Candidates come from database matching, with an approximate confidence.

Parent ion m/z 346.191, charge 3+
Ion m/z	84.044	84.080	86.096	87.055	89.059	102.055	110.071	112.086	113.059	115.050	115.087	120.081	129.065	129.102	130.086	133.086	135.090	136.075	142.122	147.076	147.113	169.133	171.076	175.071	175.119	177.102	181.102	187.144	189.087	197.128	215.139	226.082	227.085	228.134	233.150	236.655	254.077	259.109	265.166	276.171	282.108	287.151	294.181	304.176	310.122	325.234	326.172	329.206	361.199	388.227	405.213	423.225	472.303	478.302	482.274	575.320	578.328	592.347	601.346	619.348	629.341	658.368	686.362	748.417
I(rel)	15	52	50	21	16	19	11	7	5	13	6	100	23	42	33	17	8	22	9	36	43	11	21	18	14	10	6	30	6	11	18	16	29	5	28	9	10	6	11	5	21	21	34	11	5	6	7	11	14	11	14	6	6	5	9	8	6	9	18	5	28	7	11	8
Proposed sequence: GGFRPVEFK 99%
Theoretical neutral mass: 1035.5502 Da | Explained intensity: 41% | Backbone bonds with an ion: 6 of 8 | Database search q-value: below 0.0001 | Precursor neutral mass: 1035.551 Da | Stretches of unproven order: P5-V6
Peak labels:
147.113,y1 +K
294.181,y2 +F
423.225,y3 +E
619.348,y5 +PV
388.227,y6++ +R
115.050,b2 +GG
129.102,y1-H2O
130.086,y1-NH3
276.171,y2-H2O
405.213,y3-H2O
87.055,a2
326.172,internal-PVE
361.199,internal-GFR
482.274,internal-RPVE
84.044,imm(E-H2O)
84.080,imm(K-NH3)
102.055,imm(E)
112.086,imm(R-NH3)
120.081,imm(F)

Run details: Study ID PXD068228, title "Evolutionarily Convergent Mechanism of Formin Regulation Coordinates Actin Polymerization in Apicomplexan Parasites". The sample derives from Toxoplasma gondii ME49. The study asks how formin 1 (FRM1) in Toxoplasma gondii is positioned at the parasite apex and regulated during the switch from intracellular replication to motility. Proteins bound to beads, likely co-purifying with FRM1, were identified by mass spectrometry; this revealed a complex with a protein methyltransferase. Conditions of this sample: strain: ME49; extract: in-gel tryptic digest. Protein cleavage by trypsin. Data were collected on Orbitrap Eclipse.